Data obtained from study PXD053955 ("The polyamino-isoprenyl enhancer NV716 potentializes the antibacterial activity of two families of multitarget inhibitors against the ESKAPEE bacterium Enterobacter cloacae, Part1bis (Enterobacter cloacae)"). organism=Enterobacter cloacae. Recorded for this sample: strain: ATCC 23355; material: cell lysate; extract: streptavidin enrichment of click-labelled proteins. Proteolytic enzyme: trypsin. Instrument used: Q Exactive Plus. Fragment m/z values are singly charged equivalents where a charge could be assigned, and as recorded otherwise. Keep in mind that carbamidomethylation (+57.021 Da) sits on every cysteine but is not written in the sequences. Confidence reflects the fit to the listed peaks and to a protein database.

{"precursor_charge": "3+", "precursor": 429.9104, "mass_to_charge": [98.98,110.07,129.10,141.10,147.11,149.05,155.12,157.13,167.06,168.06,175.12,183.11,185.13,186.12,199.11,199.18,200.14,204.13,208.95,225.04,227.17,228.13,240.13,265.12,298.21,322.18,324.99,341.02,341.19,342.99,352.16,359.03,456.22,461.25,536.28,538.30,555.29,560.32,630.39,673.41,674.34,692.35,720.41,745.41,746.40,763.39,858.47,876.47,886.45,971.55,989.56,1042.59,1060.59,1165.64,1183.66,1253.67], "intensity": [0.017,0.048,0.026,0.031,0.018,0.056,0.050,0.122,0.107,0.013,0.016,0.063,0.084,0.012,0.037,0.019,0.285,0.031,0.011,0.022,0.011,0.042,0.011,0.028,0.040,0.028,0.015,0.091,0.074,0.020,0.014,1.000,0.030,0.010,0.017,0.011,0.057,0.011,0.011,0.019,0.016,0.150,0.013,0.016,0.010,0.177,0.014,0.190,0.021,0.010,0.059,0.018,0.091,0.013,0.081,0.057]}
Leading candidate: NIAIIAHVDHGK
Probability correct: 99%
Other candidates: -
PTMs: none; Calculated mass: 1286.7095 Da; Explained intensity: 40%; Precursor neutral mass: 1286.709 Da
Fragment assignments: 110.07 [Imm-H]; 129.10 [y(1)-H2O]; 147.11 [y(1)]; 186.12 [y(2)-H2O]; 200.14 [a(2)]; 204.13 [y(2)]; 228.13 [b(2)]; 298.21 [int. IAI]; 341.19 [y(3)]; 352.16 [int. HVD]; 456.22 [y(4)]; 555.29 [y(5)]; 674.34 [y(6)-H2O]; 692.35 [y(6)]; 763.39 [y(7)]; 858.47 [y(8)-H2O]; 876.47 [y(8)]; 971.55 [y(9)-H2O]; 989.56 [y(9)]; 1042.59 [y(10)-H2O]; 1060.59 [y(10)]